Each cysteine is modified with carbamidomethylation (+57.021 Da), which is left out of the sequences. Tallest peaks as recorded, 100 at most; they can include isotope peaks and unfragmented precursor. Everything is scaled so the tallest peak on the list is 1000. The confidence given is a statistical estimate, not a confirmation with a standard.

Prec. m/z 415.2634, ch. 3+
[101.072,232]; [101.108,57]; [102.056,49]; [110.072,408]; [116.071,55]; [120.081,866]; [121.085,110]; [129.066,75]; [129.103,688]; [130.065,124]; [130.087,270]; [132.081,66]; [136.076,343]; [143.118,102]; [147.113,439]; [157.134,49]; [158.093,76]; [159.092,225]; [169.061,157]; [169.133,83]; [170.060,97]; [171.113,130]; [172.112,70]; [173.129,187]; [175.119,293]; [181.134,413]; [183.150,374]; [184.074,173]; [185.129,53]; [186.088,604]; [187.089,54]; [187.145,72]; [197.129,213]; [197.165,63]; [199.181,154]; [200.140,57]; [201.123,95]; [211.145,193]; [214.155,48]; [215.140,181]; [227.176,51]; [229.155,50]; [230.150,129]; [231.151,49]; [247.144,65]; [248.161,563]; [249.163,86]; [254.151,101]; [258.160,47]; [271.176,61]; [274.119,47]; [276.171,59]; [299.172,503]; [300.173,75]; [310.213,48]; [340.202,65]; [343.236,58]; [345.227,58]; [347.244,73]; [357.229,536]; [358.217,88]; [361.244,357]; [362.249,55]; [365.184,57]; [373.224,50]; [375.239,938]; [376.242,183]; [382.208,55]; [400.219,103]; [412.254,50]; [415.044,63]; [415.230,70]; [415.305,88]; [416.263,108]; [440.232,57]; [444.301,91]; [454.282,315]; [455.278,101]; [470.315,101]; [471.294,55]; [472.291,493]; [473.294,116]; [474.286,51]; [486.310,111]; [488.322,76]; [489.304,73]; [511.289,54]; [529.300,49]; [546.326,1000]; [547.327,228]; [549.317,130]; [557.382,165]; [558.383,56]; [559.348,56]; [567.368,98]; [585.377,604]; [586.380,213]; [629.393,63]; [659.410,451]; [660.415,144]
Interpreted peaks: y1 +K 147.113, y2 +T 248.161, y3 +L 361.244, y4 +Q 489.304, y5 +G 546.326, y6 +L 659.410, b2 +KF 276.171, b3 +V 375.239, b4 +P 472.291, b5 +L 585.377, y1-H2O 129.103, y1-NH3 130.087, y2-H2O 230.150, y2-NH3^2 116.071, y3-H2O 343.236, y4-H2O 471.294, y5-NH3 529.300, b2-H2O 258.160, b3-H2O 357.229, b3-NH3 358.217, b4-H2O 454.282, b5-H2O 567.368, a1 101.108, a3 347.244, a4 444.301, a5 557.382, internal LG-CO 143.118, internal GQ-CO 158.093, internal VP-CO 169.133, internal LG 171.113, internal PL-CO 183.150, internal GQ 186.088, internal LT-CO 187.145, internal VP 197.129, internal LL-CO 199.181, internal PL 211.145, internal LT 215.140, internal LL 227.176, internal FV 247.144, internal LGQ 299.172, internal VPL 310.213, internal GQLT 400.219, internal LLGQ 412.254, Q immonium 101.072, F immonium 120.081, F immonium isotope 121.085, internal GQ isotope 187.089, y2-H2O isotope 231.151, y2 isotope 249.163, internal LGQ isotope 300.173, y3 isotope 362.249, b3 isotope 376.242, b4 isotope 473.294, y5 isotope 547.327, a5 isotope 558.383, b5 isotope 586.380, y6 isotope 660.415
Ranked matches:
1. KFVPLLGQLTK	99%
Modifications: none | Share of listed intensity explained: 74% | Backbone bonds with an ion: 9 of 10 | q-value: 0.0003 | Protein: DNA-directed RNA polymerase subunit (NCU01638, F5HFM2) | Organism: Neurospora crassa | Stretches of unproven order: K1-F2

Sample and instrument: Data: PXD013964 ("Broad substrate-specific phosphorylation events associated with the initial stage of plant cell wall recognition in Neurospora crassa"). The origin of the sample is Neurospora crassa. Recorded for this sample: strain: FGSC 2489; genotype: wild type; medium: Vogel's salts, pre-grown on 2% sucrose; treatment: D-galacturonic acid + L-rhamnose; dose: 1 mM each; time: 2 minute. Enzymatic digestion was performed using trypsin. What were the spectra measured on? Q Exactive.